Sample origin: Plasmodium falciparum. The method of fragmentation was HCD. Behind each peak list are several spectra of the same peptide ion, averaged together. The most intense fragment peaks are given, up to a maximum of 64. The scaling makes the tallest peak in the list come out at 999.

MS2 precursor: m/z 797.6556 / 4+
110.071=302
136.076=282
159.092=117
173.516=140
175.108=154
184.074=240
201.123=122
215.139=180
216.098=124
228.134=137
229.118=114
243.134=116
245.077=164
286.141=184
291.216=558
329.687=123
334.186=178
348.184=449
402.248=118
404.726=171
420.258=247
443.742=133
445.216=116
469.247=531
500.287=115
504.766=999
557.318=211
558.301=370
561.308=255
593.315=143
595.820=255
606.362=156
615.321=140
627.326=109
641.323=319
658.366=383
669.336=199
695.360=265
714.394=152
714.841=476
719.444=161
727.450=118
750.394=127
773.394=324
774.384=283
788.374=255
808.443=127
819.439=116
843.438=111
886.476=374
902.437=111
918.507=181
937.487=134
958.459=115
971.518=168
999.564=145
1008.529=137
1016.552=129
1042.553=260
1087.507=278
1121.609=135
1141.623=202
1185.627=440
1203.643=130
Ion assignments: 291.216 [y1 +K[+144.1021]]; 420.258 [y2 +E]; 557.318 [y3 +H]; 658.366 [y4 +T]; 329.687 [y4²⁺]; 773.394 [y5 +D]; 886.476 [y6 +L]; 443.742 [y6²⁺]; 999.564 [y7 +I]; 500.287 [y7²⁺]; 1185.627 [y9 +GE]; 593.315 [y9²⁺]; 750.394 [y12²⁺ +NTV]; 445.216 [b3 +[+144.1021]-EGN]; 558.301 [b4 +L]; 695.360 [b5 +H]; 348.184 [b5²⁺]; 808.443 [b6 +L]; 404.726 [b6²⁺]; 937.487 [b7 +E]; 469.247 [b7²⁺]; 1008.529 [b8 +A]; 504.766 [b8²⁺]; 1121.609 [b9 +L]; 561.308 [b9²⁺]; 641.323 [b10²⁺ +C[+57.0215]]; 714.841 [b11²⁺ +M[+15.9949]]; 788.374 [b12²⁺ +F]; 402.248 [y2-H2O]; 201.123 [internal TV]; 215.139 [internal LE-CO]; 216.098 [internal NT]; 228.134 [internal NL]; 229.118 [internal LD]; 243.134 [internal LE]; 286.141 [internal VGE]; 110.071 [H immonium]; 774.384 [y5 M+1]
Hits:
1. [+144.1021]-EGNLHLEALC[+57.0215]M[+15.9949]FLNTVGEILDTHEK[+144.1021]: near certain, 99%
Molecular formula: C133[13C]6H223N35[15N]2O44S2 | Theoretical neutral mass: 3186.5933 Da | Bonds covered: 19 of 24 | Stretches of unproven order: E1-N3, N14-V16, G17-E18